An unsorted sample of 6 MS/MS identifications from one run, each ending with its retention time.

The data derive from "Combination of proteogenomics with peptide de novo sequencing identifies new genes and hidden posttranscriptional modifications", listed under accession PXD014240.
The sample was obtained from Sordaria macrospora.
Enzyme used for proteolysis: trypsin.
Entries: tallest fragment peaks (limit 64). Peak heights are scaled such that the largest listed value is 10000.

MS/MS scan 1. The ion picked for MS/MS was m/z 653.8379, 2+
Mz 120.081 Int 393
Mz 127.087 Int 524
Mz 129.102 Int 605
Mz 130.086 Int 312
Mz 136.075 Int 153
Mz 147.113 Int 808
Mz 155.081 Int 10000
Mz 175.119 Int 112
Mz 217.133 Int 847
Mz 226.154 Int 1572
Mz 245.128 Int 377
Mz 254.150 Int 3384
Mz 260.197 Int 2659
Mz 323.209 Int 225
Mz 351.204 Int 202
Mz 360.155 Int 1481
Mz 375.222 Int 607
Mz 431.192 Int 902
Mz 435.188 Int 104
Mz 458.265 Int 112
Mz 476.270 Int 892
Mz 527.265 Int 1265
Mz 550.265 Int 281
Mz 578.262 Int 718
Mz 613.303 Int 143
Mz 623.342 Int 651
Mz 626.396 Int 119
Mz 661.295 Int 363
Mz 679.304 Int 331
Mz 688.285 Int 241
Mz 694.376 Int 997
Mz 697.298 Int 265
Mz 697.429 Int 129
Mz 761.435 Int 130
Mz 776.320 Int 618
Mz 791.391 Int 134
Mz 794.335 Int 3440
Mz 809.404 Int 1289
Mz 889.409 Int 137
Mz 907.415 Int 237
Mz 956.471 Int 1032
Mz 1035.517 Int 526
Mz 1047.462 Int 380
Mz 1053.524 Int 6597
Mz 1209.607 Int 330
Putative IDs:
  PGVPFDAFTN[Deamidated]LK (confidence 0.99)
Matched peaks:
F immonium 120.081
a2 127.087
y1-H2O 129.102
y1-NH3 130.086
y1 147.113
b2 155.081
internal PF-CO 217.133
a3 226.154
internal PF 245.128
b3 254.150
y2 260.197
a4 323.209
b4 351.204
internal PFD 360.155
y3 375.222
internal PFDA 431.192
internal DAFT 435.188
y4-H2O 458.265
y4 476.270
y9^2 527.265
internal PFDAF 578.262
b6 613.303
y5 623.342
internal PFDAFT 679.304
y6 694.376
y7-H2O 791.391
y7 809.404
y8 956.471
y9-H2O 1035.517
y9 1053.524
y11 1209.607
Recorded at 70.7 min

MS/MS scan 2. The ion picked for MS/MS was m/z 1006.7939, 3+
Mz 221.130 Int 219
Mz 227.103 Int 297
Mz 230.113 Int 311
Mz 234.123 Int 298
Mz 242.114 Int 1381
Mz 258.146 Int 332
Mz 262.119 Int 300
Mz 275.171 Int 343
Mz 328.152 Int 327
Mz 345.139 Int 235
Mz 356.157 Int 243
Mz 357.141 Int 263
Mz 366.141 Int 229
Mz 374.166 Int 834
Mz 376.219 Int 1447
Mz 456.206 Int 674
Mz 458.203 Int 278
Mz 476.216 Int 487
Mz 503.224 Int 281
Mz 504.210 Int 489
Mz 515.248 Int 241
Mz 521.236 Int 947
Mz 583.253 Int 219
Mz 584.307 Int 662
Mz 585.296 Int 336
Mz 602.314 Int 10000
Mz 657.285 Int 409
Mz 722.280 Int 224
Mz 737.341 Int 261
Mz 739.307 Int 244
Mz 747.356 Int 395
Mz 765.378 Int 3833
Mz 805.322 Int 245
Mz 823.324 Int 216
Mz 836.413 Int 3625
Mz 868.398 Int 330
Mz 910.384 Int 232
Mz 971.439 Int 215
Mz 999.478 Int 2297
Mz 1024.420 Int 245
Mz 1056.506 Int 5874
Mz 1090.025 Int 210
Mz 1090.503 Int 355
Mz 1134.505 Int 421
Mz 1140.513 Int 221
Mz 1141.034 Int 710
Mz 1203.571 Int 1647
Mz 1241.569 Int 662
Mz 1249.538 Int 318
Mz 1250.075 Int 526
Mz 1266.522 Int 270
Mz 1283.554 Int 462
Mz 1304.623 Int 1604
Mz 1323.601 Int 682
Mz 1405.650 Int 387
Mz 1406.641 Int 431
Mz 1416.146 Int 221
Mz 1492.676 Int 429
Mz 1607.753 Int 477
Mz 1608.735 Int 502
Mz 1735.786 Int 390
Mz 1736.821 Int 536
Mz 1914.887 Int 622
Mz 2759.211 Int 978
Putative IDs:
  STANFW[Dioxidation]TSEQVKDSTTFGYAYPETQK (confidence 0.90)
Matched peaks:
internal PE 227.103
internal TQ 230.113
internal NF-CO 234.123
b3-H2O 242.114
y2-NH3 258.146
internal NF 262.119
y2 275.171
internal PET 328.152
internal SEQ 345.139
b4-H2O 356.157
b4-NH3 357.141
b4 374.166
y3 376.219
internal PETQ 456.206
b5-H2O 503.224
b5-NH3 504.210
b5 521.236
y5-H2O 584.307
y5-NH3 585.296
y5 602.314
b6-NH3 722.280
b6 739.307
y6-H2O 747.356
y6 765.378
b7-NH3 823.324
y7 836.413
y15^2 868.398
y8 999.478
y9 1056.506
y19^2 1090.025
y10 1203.571
b11-NH3 1266.522
b11 1283.554
y11 1304.623
y12 1405.650
y24-H2O^2 1406.641
y13 1492.676
y23 2759.211
Recorded at 56.4 min

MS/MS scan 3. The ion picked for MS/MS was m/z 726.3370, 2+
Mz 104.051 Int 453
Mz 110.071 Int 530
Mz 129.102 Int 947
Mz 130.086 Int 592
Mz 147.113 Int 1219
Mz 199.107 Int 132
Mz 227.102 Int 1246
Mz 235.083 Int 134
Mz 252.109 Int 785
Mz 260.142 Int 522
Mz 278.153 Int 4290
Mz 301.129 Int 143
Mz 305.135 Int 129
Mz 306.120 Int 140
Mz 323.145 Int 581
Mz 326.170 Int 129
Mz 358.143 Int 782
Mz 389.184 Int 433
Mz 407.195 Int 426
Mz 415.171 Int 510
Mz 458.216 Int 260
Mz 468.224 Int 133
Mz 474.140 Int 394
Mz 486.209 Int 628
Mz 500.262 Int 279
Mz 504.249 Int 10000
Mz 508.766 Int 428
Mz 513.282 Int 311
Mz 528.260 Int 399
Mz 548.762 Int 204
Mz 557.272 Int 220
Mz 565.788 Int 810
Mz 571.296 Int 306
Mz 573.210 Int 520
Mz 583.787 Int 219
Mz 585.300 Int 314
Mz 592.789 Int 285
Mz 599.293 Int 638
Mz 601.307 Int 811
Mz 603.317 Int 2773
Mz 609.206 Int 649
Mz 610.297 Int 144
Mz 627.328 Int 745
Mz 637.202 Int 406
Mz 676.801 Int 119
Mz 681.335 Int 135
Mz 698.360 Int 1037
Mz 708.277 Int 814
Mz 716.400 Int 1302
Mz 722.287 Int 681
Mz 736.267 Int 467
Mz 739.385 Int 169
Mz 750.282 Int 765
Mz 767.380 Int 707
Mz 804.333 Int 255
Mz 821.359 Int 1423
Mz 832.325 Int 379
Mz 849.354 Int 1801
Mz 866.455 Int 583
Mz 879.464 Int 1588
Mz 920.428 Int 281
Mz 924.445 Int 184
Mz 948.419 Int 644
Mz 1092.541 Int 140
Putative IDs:
  VC[Trioxidation]ANHYIVPEMK (confidence 0.90)
Matched peaks:
M immonium 104.051
H immonium 110.071
y1-H2O 129.102
y1-NH3 130.086
y1 147.113
internal PE-CO 199.107
internal PE 227.102
internal NH 252.109
y2-H2O 260.142
y2 278.153
internal HY 301.129
internal ANH 323.145
internal VPE 326.170
internal PEM 358.143
y3-H2O 389.184
y3 407.195
internal NHY 415.171
internal C[Trioxidation]ANH 474.140
internal ANHY 486.209
y4 504.249
y8^2 508.766
internal HYIV 513.282
internal NHYI 528.260
y9-NH3^2 557.272
y9^2 565.788
b5 573.210
y10-NH3^2 592.789
y10^2 601.307
y5 603.317
y11^2 676.801
a6 708.277
y6 716.400
b6 736.267
a7 821.359
b7-NH3 832.325
b7 849.354
y7 879.464
a8 920.428
b8 948.419
Recorded at 44.3 min

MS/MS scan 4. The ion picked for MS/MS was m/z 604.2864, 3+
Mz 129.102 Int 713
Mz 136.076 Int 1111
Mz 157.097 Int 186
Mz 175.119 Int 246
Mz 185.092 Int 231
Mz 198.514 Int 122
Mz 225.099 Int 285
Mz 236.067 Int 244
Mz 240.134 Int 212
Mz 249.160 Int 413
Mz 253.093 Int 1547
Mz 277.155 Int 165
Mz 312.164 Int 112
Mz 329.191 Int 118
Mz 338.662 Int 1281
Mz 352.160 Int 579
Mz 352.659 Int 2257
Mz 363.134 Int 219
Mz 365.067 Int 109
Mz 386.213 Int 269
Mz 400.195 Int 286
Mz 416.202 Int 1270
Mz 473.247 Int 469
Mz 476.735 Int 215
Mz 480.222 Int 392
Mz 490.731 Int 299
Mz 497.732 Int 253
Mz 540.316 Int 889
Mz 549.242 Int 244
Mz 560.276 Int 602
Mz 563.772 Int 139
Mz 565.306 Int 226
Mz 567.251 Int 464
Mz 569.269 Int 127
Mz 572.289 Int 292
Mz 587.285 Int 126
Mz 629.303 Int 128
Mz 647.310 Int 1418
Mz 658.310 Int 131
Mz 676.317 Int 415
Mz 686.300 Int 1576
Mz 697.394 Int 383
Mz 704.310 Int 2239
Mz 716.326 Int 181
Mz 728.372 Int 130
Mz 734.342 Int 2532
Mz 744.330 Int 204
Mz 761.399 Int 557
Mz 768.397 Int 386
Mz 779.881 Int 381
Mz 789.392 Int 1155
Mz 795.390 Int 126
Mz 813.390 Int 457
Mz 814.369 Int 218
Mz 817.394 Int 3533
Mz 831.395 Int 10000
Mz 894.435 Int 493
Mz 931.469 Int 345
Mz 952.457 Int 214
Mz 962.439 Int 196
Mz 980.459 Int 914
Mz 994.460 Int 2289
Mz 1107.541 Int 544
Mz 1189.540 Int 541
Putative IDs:
  N[Deamidated]HVQSHLYPSSSSGPGR (confidence 0.98)
Matched peaks:
Y immonium 136.076
internal PS-CO 157.097
y1 175.119
internal PS 185.092
a2 225.099
b2-NH3 236.067
internal LY-CO 249.160
b2 253.093
internal LY 277.155
y3-NH3 312.164
y3 329.191
b3 352.160
b6^2 352.659
y4 386.213
b7-H2O^2 400.195
y9^2 416.202
y5 473.247
b4 480.222
b8^2 490.731
y10^2 497.732
b5-H2O 549.242
y6 560.276
b5 567.251
y7-H2O 629.303
y7 647.310
a6 676.317
b6-H2O 686.300
b6 704.310
y8-H2O 716.326
y8 734.342
y15^2 779.881
y9-H2O 813.390
y9-NH3 814.369
b7 817.394
y9 831.395
a8 952.457
b8-H2O 962.439
b8 980.459
y10 994.460
y11 1107.541
Recorded at 13.3 min

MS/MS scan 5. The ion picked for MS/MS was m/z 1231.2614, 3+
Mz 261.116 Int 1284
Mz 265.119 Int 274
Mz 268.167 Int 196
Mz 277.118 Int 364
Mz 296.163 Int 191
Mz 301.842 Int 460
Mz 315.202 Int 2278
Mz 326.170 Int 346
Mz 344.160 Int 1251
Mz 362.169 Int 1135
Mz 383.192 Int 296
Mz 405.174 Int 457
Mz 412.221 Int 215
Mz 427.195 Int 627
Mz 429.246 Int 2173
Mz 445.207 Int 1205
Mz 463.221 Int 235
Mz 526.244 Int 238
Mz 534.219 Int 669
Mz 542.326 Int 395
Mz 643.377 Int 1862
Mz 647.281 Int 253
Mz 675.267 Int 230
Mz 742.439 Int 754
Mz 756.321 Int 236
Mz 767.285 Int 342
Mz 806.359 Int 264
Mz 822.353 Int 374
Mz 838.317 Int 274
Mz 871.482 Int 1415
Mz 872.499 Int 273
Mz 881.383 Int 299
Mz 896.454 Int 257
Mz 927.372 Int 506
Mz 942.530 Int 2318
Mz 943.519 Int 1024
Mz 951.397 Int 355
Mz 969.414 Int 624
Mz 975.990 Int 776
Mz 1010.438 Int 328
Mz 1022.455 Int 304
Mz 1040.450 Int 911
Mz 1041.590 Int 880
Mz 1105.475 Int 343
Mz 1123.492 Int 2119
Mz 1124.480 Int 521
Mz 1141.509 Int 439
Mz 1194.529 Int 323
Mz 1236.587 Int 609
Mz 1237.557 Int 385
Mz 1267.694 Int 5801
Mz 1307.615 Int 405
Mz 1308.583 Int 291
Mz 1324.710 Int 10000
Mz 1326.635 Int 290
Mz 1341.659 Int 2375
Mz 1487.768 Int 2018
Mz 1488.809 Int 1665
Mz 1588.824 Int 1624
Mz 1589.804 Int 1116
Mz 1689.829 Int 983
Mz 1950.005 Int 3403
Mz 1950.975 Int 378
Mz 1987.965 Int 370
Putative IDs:
  IATYEDEFATLAGDSSAPYTTYGPEVAEVTINPAK (confidence 0.99)
Matched peaks:
internal TY 265.119
b3-H2O 268.167
internal EF 277.118
y3 315.202
internal PEV 326.170
internal PYT-H2O 344.160
internal PYT 362.169
internal GPEV 383.192
y4-NH3 412.221
y4 429.246
internal PYTT 463.221
y5 542.326
y6 643.377
y7 742.439
b7 822.353
y8 871.482
y9 942.530
b8-H2O 951.397
b8 969.414
b9-H2O 1022.455
b9 1040.450
y10 1041.590
b10-H2O 1123.492
b10 1141.509
b11-H2O 1236.587
y12 1267.694
b12-H2O 1307.615
y13 1324.710
y26^2 1326.635
y14 1487.768
y15 1588.824
y18 1950.005
Recorded at 92.1 min

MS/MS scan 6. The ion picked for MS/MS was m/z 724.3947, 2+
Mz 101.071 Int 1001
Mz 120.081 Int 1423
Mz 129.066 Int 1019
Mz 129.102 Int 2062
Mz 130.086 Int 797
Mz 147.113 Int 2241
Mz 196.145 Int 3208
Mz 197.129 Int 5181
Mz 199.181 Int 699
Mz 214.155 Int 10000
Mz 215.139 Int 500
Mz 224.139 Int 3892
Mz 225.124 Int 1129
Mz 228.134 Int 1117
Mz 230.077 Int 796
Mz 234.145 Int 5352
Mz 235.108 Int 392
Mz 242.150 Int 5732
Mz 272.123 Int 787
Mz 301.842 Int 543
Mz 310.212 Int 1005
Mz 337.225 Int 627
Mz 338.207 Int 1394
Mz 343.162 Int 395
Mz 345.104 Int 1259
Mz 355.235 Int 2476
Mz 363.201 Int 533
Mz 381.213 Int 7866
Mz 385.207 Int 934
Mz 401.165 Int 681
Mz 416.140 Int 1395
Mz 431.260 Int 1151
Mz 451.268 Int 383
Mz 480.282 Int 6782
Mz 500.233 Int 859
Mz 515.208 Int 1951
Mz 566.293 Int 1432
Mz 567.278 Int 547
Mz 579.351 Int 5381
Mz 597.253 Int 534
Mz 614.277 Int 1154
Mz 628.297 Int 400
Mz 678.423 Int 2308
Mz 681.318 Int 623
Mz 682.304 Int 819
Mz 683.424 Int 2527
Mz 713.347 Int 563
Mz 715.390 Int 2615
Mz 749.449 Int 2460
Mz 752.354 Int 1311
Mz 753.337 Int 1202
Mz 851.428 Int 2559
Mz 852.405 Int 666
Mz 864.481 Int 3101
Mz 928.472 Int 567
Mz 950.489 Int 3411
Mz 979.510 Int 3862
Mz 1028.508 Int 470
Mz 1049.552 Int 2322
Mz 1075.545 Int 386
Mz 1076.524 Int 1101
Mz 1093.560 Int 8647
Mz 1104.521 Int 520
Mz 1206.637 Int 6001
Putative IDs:
  QLINDN[Deamidated]AVVVFSK (confidence 0.99)
Matched peaks:
a1 101.071
F immonium 120.081
y1-H2O 129.102
y1-NH3 130.086
y1 147.113
a2 214.155
b2-H2O 224.139
b2-NH3 225.124
internal IN 228.134
internal ND 230.077
y2 234.145
internal FS 235.108
b2 242.150
b3-H2O 337.225
b3-NH3 338.207
internal IND 343.162
internal NDN[Deamidated] 345.104
b3 355.235
y3-H2O 363.201
y3 381.213
internal N[Deamidated]AVV 385.207
internal DN[Deamidated]AV 401.165
internal NDN[Deamidated]A 416.140
b4-H2O 451.268
y4 480.282
b5-H2O 566.293
b5-NH3 567.278
y5 579.351
y6 678.423
b6-H2O 681.318
b6-NH3 682.304
p-H2O^2 715.390
y7 749.449
b7-H2O 752.354
b7-NH3 753.337
b8-H2O 851.428
b8-NH3 852.405
y8 864.481
b9-H2O 950.489
y9 979.510
y10-H2O 1075.545
y10-NH3 1076.524
y10 1093.560
y11 1206.637
Recorded at 61.7 min